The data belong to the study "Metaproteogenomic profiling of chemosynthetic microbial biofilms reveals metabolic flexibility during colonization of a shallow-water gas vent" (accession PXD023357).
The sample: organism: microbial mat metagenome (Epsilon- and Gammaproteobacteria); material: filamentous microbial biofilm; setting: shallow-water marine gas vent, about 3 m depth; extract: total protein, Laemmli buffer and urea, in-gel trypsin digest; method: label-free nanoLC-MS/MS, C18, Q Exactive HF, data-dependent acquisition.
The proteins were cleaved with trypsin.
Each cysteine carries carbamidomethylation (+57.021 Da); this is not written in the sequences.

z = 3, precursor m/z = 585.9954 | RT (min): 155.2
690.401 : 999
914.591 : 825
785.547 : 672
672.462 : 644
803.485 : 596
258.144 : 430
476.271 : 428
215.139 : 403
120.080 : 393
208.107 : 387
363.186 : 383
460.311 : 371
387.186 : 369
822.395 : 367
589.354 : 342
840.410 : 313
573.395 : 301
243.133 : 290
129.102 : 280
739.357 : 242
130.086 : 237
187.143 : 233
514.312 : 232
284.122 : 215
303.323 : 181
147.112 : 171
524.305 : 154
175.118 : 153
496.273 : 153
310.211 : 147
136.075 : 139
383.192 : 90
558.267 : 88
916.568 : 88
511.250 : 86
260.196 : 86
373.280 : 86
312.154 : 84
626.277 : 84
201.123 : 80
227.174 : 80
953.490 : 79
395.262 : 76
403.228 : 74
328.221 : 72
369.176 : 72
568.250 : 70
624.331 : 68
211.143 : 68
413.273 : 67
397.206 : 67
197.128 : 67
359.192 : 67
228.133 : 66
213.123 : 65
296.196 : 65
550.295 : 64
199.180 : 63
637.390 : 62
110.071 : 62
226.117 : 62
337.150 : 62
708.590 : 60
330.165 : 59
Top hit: IPADVQDTLITLLSEK
Confidence: 99%
Modifications: none
Elemental formula: C78H134N18O27
Calculated monoisotopic mass: 1754.9666 Da
Precursor mass error: -1.3 ppm
Bonds covered: 12 of 15
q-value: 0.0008
Peak identities: {"129.102": "y1-18", "130.086": "y1-17", "147.112": "y1", "211.143": "b2", "258.144": "y2-18", "284.122": "internal PAD", "310.211": "internal TLI-18", "312.154": "internal DTL-18", "328.221": "internal TLI", "330.165": "internal DTL", "363.186": "y3", "383.192": "internal PADV", "397.206": "b4", "476.271": "y4", "496.273": "b5", "511.250": "internal PADVQ", "589.354": "y5", "624.331": "b6", "626.277": "internal PADVQD", "690.401": "y6", "739.357": "b7", "803.485": "y7", "822.395": "b8-18", "840.410": "b8", "916.568": "y8", "953.490": "b9"}